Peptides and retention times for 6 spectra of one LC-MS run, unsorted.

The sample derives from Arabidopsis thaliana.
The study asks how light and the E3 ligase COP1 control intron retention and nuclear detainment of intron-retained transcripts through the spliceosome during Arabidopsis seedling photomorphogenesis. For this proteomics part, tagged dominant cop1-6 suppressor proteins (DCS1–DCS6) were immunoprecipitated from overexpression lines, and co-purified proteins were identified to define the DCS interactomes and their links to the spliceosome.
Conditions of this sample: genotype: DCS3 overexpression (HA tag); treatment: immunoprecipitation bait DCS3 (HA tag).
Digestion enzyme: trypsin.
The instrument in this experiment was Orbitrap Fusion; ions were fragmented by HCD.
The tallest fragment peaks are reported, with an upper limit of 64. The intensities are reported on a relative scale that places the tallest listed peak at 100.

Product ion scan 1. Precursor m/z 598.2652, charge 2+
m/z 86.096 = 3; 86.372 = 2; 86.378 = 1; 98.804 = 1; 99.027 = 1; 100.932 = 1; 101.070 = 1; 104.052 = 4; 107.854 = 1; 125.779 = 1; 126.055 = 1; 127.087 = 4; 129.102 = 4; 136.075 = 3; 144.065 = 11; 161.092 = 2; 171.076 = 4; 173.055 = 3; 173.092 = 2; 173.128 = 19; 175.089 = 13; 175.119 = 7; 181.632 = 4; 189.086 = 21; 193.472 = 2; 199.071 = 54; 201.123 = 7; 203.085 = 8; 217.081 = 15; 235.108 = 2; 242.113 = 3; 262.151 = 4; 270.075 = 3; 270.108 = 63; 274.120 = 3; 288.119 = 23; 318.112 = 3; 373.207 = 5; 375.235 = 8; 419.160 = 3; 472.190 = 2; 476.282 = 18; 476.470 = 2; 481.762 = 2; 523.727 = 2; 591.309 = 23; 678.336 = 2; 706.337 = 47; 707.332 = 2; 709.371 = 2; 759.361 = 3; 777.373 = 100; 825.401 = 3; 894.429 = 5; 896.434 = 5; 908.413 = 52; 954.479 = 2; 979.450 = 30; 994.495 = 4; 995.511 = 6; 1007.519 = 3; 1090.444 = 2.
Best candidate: DTAMAN[+0.9840]DTLSR
Probability: 0.99
Annotated peaks: 175.119: y1, 262.151: y2, 375.235: y3, 476.282: y4, 591.309: y5, 706.337: y6, 777.373: y7, 908.413: y8, 979.450: y9, 217.081: b2, 288.119: b3, 419.160: b4, 759.361: y7-H2O, 199.071: b2-H2O, 270.108: b3-H2O, 472.190: b5-H2O, 189.086: a2, 173.092: internal TA, 173.128: internal LS-CO, 175.089: internal AM-CO, 201.123: internal LS, 203.085: internal AM, 274.120: internal AMA, 318.112: internal MAN[+0.9840], 86.096: imm L/I, 104.052: imm M
Eluted at 34.6 min

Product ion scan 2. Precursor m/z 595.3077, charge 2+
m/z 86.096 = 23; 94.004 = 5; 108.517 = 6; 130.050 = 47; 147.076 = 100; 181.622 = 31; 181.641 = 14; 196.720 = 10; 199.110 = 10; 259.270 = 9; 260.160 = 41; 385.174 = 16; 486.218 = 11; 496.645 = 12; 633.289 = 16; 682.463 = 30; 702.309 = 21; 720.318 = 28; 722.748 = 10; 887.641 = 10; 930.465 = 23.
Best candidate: TPTADFSPILQ
Probability: 0.99
Annotated peaks: 147.076: y1, 260.160: y2, 199.110: b2, 486.218: b5, 633.289: b6, 720.318: b7, 930.465: b9, 130.050: y1-NH3, 702.309: b7-H2O, 385.174: internal PTAD, 86.096: imm L/I
Eluted at 90.5 min

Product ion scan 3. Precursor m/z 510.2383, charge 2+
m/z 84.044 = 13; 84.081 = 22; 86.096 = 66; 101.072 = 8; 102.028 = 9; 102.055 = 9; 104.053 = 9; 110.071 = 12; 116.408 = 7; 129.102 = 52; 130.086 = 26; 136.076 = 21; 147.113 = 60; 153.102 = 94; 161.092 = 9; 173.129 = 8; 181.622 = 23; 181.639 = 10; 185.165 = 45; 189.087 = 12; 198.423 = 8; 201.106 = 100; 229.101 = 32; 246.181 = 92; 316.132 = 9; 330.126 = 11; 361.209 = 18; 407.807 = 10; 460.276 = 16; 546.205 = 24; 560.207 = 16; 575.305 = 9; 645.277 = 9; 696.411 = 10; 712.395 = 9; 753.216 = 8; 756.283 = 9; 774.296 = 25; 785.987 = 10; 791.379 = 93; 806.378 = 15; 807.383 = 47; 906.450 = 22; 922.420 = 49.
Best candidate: PMSEDVDVK
Probability: 0.99
Annotated peaks: 147.113: y1, 246.181: y2, 361.209: y3, 460.276: y4, 575.305: y5, 791.379: y7, 922.420: y8, 229.101: b2, 316.132: b3, 560.207: b5, 774.296: b7, 129.102: y1-H2O, 130.086: y1-NH3, 756.283: b7-H2O, 201.106: a2, 84.044: imm E-H2O, 84.081: imm K-NH3, 102.055: imm E, 104.053: imm M
Eluted at 28.2 min

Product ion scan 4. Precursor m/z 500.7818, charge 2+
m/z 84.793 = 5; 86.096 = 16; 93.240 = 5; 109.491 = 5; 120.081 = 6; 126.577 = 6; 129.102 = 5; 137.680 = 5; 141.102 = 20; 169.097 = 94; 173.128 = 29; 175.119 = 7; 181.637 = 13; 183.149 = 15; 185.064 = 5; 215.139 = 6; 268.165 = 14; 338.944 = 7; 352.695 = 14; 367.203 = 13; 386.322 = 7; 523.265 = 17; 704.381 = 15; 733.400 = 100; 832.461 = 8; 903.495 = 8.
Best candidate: PAVPIGGAYR
Probability: 0.99
Annotated peaks: 175.119: y1, 523.265: y5, 733.400: y7, 367.203: y7++, 832.461: y8, 903.495: y9, 169.097: b2, 268.165: b3, 141.102: a2, 86.096: imm L/I
Eluted at 44.6 min

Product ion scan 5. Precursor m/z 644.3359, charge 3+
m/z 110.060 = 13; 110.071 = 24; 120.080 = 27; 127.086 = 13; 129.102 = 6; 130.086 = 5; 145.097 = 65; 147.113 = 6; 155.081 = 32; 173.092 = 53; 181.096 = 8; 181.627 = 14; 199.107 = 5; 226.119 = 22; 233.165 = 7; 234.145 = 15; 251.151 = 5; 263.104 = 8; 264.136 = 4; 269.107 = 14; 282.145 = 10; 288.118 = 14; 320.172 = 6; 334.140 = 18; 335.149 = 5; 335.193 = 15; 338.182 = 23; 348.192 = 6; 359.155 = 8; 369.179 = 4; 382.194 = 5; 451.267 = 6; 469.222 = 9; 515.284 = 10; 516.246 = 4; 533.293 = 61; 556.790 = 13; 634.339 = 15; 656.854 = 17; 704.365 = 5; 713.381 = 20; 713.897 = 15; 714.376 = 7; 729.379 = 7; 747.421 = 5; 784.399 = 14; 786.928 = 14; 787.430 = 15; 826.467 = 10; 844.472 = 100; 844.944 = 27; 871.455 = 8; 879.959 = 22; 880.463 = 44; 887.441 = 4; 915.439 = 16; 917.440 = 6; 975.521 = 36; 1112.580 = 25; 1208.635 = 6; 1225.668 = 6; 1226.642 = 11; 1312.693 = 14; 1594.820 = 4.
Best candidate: ATADFISLHMPLTPTTSK
Probability: 0.99
Annotated peaks: 147.113: y1, 234.145: y2, 335.193: y3, 533.293: y5, 634.339: y6, 747.421: y7, 844.472: y8, 975.521: y9, 1112.580: y10, 556.790: y10++, 1225.668: y11, 1312.693: y12, 656.854: y12++, 713.381: y13++, 786.928: y14++, 879.959: y16++, 173.092: b2, 359.155: b4, 129.102: y1-H2O, 130.086: y1-NH3, 515.284: y5-H2O, 826.467: y8-H2O, 1208.635: y11-NH3, 871.455: y16-NH3++, 155.081: b2-H2O, 226.119: b3-H2O, 145.097: a2, 181.096: internal TP-H2O, 199.107: internal TP, 251.151: internal LH, 263.104: internal DF, 269.107: internal HM, 288.118: internal TAD, 320.172: internal SLH-H2O, 334.140: internal ADF, 338.182: internal SLH, 348.192: internal FIS, 382.194: internal LHM, 451.267: internal ISLH, 469.222: internal SLHM, 110.071: imm H, 120.080: imm F, 787.430: y14++ iso1, 880.463: y16++ iso1
Eluted at 93.8 min

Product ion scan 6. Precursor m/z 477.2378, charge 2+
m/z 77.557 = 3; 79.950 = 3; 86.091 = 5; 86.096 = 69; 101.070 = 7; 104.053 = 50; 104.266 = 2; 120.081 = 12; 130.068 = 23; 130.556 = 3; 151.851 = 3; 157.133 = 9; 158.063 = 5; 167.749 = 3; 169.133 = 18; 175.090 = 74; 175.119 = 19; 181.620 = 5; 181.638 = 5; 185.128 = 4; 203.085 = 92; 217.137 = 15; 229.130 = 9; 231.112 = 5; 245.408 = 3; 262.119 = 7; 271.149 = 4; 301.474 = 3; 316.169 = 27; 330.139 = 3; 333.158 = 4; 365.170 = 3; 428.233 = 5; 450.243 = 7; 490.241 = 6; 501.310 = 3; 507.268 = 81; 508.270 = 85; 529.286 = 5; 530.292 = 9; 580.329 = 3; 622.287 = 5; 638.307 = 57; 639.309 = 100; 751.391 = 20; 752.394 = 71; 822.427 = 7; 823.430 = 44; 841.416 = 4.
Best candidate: MALMGGFAR
Probability: 0.99
Annotated peaks: 175.119: y1, 450.243: y4, 507.268: y5, 638.307: y6, 751.391: y7, 822.427: y8, 203.085: b2, 316.169: b3, 229.130: y2-NH3, 490.241: y5-NH3, 175.090: a2, 157.133: internal AL-CO, 185.128: internal AL, 262.119: internal GGF, 333.158: internal GGFA, 86.096: imm L/I, 104.053: imm M, 120.081: imm F
Eluted at 65.6 min